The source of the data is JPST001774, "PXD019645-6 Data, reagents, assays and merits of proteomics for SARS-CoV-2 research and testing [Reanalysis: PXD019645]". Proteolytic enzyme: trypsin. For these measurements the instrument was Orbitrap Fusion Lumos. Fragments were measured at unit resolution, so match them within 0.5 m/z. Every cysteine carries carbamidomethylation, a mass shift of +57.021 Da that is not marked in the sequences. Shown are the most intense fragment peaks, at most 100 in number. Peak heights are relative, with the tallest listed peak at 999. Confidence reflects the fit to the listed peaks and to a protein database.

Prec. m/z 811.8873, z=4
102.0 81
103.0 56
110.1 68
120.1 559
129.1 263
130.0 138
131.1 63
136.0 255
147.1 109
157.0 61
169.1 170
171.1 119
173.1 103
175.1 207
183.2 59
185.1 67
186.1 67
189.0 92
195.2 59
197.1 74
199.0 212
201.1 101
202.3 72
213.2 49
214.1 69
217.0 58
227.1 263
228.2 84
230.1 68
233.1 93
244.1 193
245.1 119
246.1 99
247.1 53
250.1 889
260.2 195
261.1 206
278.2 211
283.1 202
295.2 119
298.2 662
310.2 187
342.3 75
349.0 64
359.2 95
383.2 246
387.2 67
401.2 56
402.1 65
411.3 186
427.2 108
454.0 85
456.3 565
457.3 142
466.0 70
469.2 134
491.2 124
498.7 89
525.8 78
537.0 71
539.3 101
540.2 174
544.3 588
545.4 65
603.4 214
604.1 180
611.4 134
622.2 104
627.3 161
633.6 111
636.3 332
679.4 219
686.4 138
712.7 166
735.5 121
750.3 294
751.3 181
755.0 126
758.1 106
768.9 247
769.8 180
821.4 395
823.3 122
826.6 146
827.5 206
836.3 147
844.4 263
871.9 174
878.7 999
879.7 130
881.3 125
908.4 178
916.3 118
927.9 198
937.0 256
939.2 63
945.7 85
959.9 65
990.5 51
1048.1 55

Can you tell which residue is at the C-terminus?
Lysine, K.

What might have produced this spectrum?
1) NYSEGLTMHTHIVSTSNFSETSAFM[+15.9949]PVLK (99%)

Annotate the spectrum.
110.1,H immonium
120.1,F immonium
129.1,y1-H2O
136.0,Y immonium
147.1,y1
250.1,a2
260.2,y2
261.1,b2-NH3
278.2,b2
342.3,y3-NH3
359.2,y3
456.3,y4
457.3,y4 13C
603.4,y5
636.3,b11²⁺
750.3,y6
751.3,y6 13C
821.4,y7
908.4,y8
937.0,b17²⁺

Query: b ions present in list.
b2, b11 and b17.

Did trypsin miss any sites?
There are none.

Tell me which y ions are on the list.
y1, y2, y3, y4, y5, y6, y7 and y8.